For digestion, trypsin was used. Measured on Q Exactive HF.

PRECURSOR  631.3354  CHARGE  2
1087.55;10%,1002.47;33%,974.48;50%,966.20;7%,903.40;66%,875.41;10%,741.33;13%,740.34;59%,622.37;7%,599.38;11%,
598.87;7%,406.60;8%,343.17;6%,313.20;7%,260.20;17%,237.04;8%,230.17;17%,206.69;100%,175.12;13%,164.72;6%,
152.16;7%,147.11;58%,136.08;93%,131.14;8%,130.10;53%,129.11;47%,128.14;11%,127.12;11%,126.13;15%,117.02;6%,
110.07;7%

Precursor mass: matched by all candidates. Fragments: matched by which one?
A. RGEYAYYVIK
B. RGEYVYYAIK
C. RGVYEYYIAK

Choice A, RGEYAYYVIK.

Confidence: 0.98
Peaks accounted for: 136.08 = imm. Y, 903.40 = b_7, 740.34 = b_6, 147.11 = y_1, 974.48 = a_8, 1002.47 = b_8, 260.20 = y_2, 1087.55 = y_9-H2O, 875.41 = a_7, 343.17 = b_3